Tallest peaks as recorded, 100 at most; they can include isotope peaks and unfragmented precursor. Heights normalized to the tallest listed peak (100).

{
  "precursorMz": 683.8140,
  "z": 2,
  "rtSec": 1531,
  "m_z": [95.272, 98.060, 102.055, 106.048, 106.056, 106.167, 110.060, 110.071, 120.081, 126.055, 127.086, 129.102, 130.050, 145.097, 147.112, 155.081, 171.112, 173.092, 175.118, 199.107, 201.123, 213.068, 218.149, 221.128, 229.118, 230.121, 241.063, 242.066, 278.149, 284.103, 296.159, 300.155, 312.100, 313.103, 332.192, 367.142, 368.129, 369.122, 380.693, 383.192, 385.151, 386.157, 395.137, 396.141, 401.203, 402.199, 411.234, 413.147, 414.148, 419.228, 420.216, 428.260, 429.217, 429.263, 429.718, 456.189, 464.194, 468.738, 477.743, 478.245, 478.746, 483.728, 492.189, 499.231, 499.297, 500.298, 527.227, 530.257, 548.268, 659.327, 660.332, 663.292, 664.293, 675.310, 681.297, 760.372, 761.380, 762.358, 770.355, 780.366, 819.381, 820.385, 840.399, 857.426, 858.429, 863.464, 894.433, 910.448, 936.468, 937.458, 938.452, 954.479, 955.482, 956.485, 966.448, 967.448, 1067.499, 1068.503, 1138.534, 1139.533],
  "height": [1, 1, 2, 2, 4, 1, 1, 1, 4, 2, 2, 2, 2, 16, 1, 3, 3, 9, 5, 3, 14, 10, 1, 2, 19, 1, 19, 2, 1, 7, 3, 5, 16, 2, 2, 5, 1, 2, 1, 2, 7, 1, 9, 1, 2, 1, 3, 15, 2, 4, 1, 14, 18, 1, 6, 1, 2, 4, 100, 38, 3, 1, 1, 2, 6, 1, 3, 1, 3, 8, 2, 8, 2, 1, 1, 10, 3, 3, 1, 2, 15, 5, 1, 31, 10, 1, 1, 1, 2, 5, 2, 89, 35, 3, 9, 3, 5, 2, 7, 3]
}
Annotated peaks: 175.12 y1 +R, 428.26 y4 +PGV, 499.30 y5 +A, 659.33 y6 +C(+57.02), 760.37 y7 +T, 380.69 y7++, 857.43 y8 +P, 429.22 y8++, 954.48 y9 +P, 477.74 y9++, 241.06 b2 +C(+39.99)P, 312.10 b3 +A, 413.15 b4 +T, 411.23 y4-NH3, 840.40 y8-NH3, 420.22 y8-H2O++, 936.47 y9-H2O, 937.46 y9-NH3, 468.74 y9-H2O++, 395.14 b4-H2O, 492.19 b5-H2O, 213.07 a2, 284.10 a3, 385.15 a4, 127.09 int(PG-CO), 145.10 int(AT-CO), 155.08 int(PG), 171.11 int(TP-CO), 173.09 int(AT), 199.11 int(TP), 278.15 int(TPP-H2O), 296.16 int(TPP), 456.19 int(PPTC(+57.02)), 527.23 int(PPTC(+57.02)A), 242.07 b2 M+1, 313.10 b3 M+1, 386.16 a4 M+1, 396.14 b4-H2O M+1, 414.15 b4 M+1, 429.26 y4 M+1, 429.72 y8++ M+1, 478.25 y9++ M+1, 478.75 y9++ M+2, 500.30 y5 M+1, 660.33 y6 M+1, 761.38 y7 M+1, 858.43 y8 M+1, 955.48 y9 M+1, 956.49 y9 M+2
Top hit: C(+39.99)PATPPTC(+57.02)APGVR 75%
Observed mass: 1365.613 Da

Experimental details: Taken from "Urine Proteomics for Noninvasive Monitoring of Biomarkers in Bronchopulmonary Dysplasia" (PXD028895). The sample originates from Homo sapiens. Sample details: material: urine; time: within 72 hours of birth; extract: MStern Blotting tryptic digest. The protease here was trypsin. Instrument and fragmentation method: Q Exactive, HCD.